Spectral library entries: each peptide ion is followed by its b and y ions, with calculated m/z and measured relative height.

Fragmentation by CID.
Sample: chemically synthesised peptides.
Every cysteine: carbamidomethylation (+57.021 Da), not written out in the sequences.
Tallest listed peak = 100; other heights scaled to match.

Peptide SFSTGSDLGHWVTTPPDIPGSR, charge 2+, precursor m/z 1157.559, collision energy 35
416.225[12] = y4
423.187[1] = b4
480.209[1] = b5
529.309[46] = y5
567.241[1] = b6
570.306[1] = y11++
588.259[1] = b11++
637.794[1] = b12++
644.336[5] = y6
663.346[1] = y12++
682.268[2] = b7
688.318[1] = b13++
731.875[1] = y13++
738.841[1] = b14++
741.389[4] = y7
760.386[1] = y14++
787.368[1] = b15++
795.352[2] = b8
816.928[3] = y15++
838.442[100] = y8
852.373[2] = b9
874.442[1] = y16++
893.408[1] = b17++
917.958[2] = y17++
939.489[15] = y9
946.469[3] = y18++
989.432[14] = b10
996.992[3] = y19++
998.476[1] = b19++
1026.987[1] = b20++
1040.508[34] = y20++
1040.537[34] = y10
1070.503[1] = b21++
1139.605[38] = y11
1175.512[13] = b11
1274.580[23] = b12
1325.685[22] = y12
1375.628[8] = b13
1462.744[8] = y13
1476.675[37] = b14
1519.765[11] = y14
1573.728[1] = b15
1632.849[9] = y15
1670.781[1] = b16
1747.876[1] = y16
1785.808[22] = b17
1834.908[1] = y17
1891.930[1] = y18
1898.892[10] = b18
1992.977[1] = y19
1995.945[1] = b19

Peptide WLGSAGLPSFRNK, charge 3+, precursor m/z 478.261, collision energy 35
147.113[1] = y1
209.132[1] = y3++
261.156[1] = y2
282.666[1] = y4++
300.171[16] = b2
326.182[1] = y5++
357.192[1] = b3
374.709[9] = y6++
417.257[1] = y3
431.251[1] = y7++
444.224[1] = b4
459.761[17] = y8++
495.280[3] = y9++
515.261[1] = b5
538.796[14] = y10++
564.325[1] = y4
567.307[100] = y11++
572.283[1] = b6
586.814[1] = b11++
623.849[14] = y12++
643.836[2] = b12++
651.357[2] = y5
685.367[1] = b7
748.410[3] = y6
782.420[1] = b8
861.494[1] = y7
869.452[1] = b9
918.516[1] = y8

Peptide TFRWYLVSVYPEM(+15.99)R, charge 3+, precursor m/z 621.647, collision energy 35
175.119[1] = y1
203.116[1] = b3++
226.102[2] = y3++
249.123[1] = b2
274.628[8] = y4++
296.156[1] = b4++
322.154[3] = y2
356.160[22] = y5++
405.224[4] = b3
405.694[4] = y6++
434.229[5] = b6++
449.210[16] = y7++
451.197[5] = y3
483.763[18] = b7++
498.745[9] = y8++
527.279[21] = b8++
548.250[100] = y4
555.287[5] = y9++
576.814[41] = b9++
591.304[7] = b4
636.818[3] = y10++
658.345[63] = b10++
706.872[3] = b11++
711.313[94] = y5
729.858[4] = y11++
754.367[7] = b5
771.393[6] = b12++
807.909[3] = y12++
810.381[18] = y6
844.911[4] = b13++
867.451[14] = b6
881.443[4] = y13++
897.413[17] = y7
966.520[14] = b7
996.482[3] = y8
1053.552[7] = b8
1109.566[1] = y9
1152.620[10] = b9
1315.683[3] = b10
1541.779[1] = b12

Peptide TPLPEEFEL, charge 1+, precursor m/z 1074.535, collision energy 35
312.192[1] = b3
408.213[1] = y3
409.245[1] = b4
537.255[1] = y4
538.287[6] = b5
666.298[1] = y5
667.330[16] = b6
763.351[100] = y6
814.398[13] = b7
876.435[26] = y7
943.441[43] = b8
973.488[4] = y8

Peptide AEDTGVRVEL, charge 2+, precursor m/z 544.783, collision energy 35
201.087[18] = b2
261.145[5] = y2
316.114[7] = b3
360.213[6] = y3
365.180[1] = b7++
387.229[1] = y7++
414.714[4] = b8++
417.162[16] = b4
444.743[4] = y8++
474.183[7] = b5
479.235[100] = b9++
509.264[3] = y9++
516.314[35] = y4
573.251[19] = b6
615.382[11] = y5
672.404[30] = y6
729.353[16] = b7
773.452[14] = y7
828.421[21] = b8
888.479[36] = y8
957.464[18] = b9
1017.521[1] = y9

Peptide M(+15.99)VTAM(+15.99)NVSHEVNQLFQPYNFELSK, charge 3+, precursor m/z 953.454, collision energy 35
312.174[1] = y5++
347.229[1] = y3
348.159[1] = b3
369.195[1] = y6++
419.196[1] = b4
476.271[4] = y4
499.253[2] = y8++
502.220[1] = b9++
563.282[8] = y9++
566.231[1] = b5
566.742[2] = b10++
616.276[4] = b11++
623.340[3] = y5
636.817[5] = y10++
673.297[2] = b12++
680.274[2] = b6
737.327[38] = b13++
737.383[38] = y6
757.388[3] = y12++
779.343[7] = b7
793.869[70] = b14++
814.409[4] = y13++
867.403[63] = b15++
900.446[10] = y7
928.465[2] = y15++
931.432[94] = b16++
979.959[5] = b17++
996.994[1] = y16++
997.499[100] = y8
1003.434[4] = b9
1090.045[1] = y18++
1125.557[25] = y9
1132.476[2] = b10
1220.584[3] = y20++
1231.545[13] = b11
1256.102[4] = y21++
1272.626[28] = y10
1306.626[4] = y22++
1345.588[6] = b12
1385.710[2] = y11
1473.646[6] = b13
1513.769[1] = y12
1586.730[4] = b14
1627.812[1] = y13
1733.799[5] = b15
1861.857[1] = b16

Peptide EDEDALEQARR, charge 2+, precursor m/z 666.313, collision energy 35
245.077[1] = b2
330.183[1] = y5++
331.220[1] = y2
374.119[1] = b3
386.725[1] = y6++
402.257[1] = y3
422.243[82] = y7++
479.757[15] = y8++
489.146[1] = b4
530.316[8] = y4
544.278[100] = y9++
560.183[1] = b5
601.792[19] = y10++
659.358[3] = y5
673.268[1] = b6
772.442[1] = y6
802.310[3] = b7
843.480[1] = y7
930.369[1] = b8
958.506[1] = y8
1001.406[1] = b9
1087.549[1] = y9
1157.507[7] = b10

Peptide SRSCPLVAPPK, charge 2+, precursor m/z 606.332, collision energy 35
244.140[13] = b2
244.166[13] = y2
256.166[1] = y5++
294.632[1] = b5++
331.172[1] = b3
341.218[53] = y3
351.174[2] = b6++
361.234[1] = y7++
400.708[3] = b7++
412.255[15] = y4
436.226[6] = b8++
441.249[1] = y8++
484.753[4] = b9++
484.765[4] = y9++
491.203[3] = b4
511.324[2] = y5
533.279[2] = b10++
588.256[10] = b5
624.408[1] = y6
701.340[4] = b6
721.461[3] = y7
800.408[28] = b7
871.445[100] = b8
881.491[1] = y8
968.498[7] = b9
968.523[7] = y9
1065.551[1] = b10

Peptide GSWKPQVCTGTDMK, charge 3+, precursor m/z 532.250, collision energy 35
197.094[1] = y3++
230.121[1] = b4++
276.128[1] = y5++
278.153[16] = y2
326.652[2] = y6++
331.140[2] = b3
342.677[5] = b6++
392.211[14] = b7++
393.180[2] = y3
406.667[14] = y7++
456.202[11] = y8++
459.235[6] = b4
472.226[13] = b8++
494.228[5] = y4
520.231[48] = y9++
522.750[52] = b9++
551.249[16] = y5
551.261[16] = b10++
556.288[1] = b5
568.757[8] = y10++
632.805[32] = y11++
652.297[27] = y6
659.298[13] = b12++
684.346[14] = b6
724.818[4] = b13++
725.844[100] = y12++
769.361[1] = y13++
783.415[10] = b7
812.328[17] = y7
911.396[3] = y8
943.445[1] = b8
1044.493[1] = b9
1101.515[1] = b10
1136.507[1] = y10
1317.589[1] = b12

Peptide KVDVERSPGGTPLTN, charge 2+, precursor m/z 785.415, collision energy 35
343.198[12] = b3
347.193[1] = y3
442.266[5] = b4
444.245[10] = y4
456.251[1] = b8++
484.762[4] = b9++
500.265[5] = y10++
513.272[3] = b10++
571.309[14] = b5
602.314[1] = y6
612.323[2] = b12++
614.320[5] = y12++
719.388[100] = b14++
721.368[39] = y14++
727.410[32] = b6
756.389[28] = y8
814.442[8] = b7
843.421[4] = y9
911.495[1] = b8
968.516[6] = b9
999.522[11] = y10
1025.537[4] = b10
1126.585[33] = b11
1128.564[6] = y11
1223.638[2] = b12
1227.633[26] = y12
1336.722[5] = b13
1342.660[6] = y13
1441.728[6] = y14

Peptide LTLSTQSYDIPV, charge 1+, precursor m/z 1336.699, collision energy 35
415.255[1] = b4
516.303[1] = b5
644.361[2] = b6
693.345[2] = y6
731.393[3] = b7
821.404[3] = y7
894.457[3] = b8
922.452[2] = y8
1009.484[24] = y9
1122.568[100] = y10
1219.620[3] = b11

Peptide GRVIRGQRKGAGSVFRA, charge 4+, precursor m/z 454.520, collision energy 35
157.103[1] = b3++
194.799[1] = b5+++
197.116[12] = y3++
214.130[7] = b2
246.156[3] = y2
246.650[6] = y4++
256.493[2] = b7+++
290.166[4] = y5++
291.695[23] = b5++
298.171[1] = y9+++
308.526[13] = b8+++
313.198[5] = b3
318.677[3] = y6++
350.205[5] = y10+++
351.225[18] = b9+++
354.195[6] = y7++
370.232[12] = b10+++
382.706[12] = y8++
384.235[24] = b7++
393.224[76] = y3
412.918[18] = b12+++
426.282[45] = b4
446.754[17] = y9++
462.286[6] = b8++
474.952[56] = b14+++
492.293[27] = y4
501.627[38] = y14+++
523.974[71] = b15+++
524.804[13] = y10++
526.333[5] = b9++
534.650[100] = y15+++
554.844[7] = b10++
579.325[42] = y5
588.833[13] = y11++
590.363[15] = b11++
617.344[50] = y12++
636.346[62] = y6
639.405[9] = b6
695.395[1] = y13++
707.383[7] = y7
711.924[8] = b14++
764.405[9] = y8
767.464[1] = b7
785.458[1] = b15++
801.471[1] = y15++
863.508[1] = b16++
879.522[1] = y16++
892.500[4] = y9
923.565[1] = b8

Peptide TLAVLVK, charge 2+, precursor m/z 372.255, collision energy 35
147.113[1] = y1
215.139[36] = b2
246.181[2] = y2
265.189[1] = y5++
286.176[3] = b3
321.731[1] = y6++
359.265[2] = y3
385.245[1] = b4
458.334[4] = y4
498.329[1] = b5
529.371[100] = y5
597.397[1] = b6
642.455[2] = y6

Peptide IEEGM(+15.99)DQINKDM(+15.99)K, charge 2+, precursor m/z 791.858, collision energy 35
243.134[3] = b2
294.148[44] = y2
372.177[2] = b3
409.175[11] = y3
429.198[3] = b4
446.731[1] = y7++
504.245[1] = y8++
537.270[10] = y4
576.233[2] = b5
577.763[3] = y9++
606.273[39] = y10++
645.288[5] = b11++
651.313[25] = y5
670.795[72] = y11++
691.260[27] = b6
718.805[12] = b12++
735.316[8] = y12++
764.397[18] = y6
819.319[5] = b7
892.456[32] = y7
932.403[13] = b8
1007.483[7] = y8
1046.446[8] = b9
1154.518[3] = y9
1174.541[9] = b10
1211.539[7] = y10
1289.568[100] = b11
1340.582[3] = y11
1436.603[7] = b12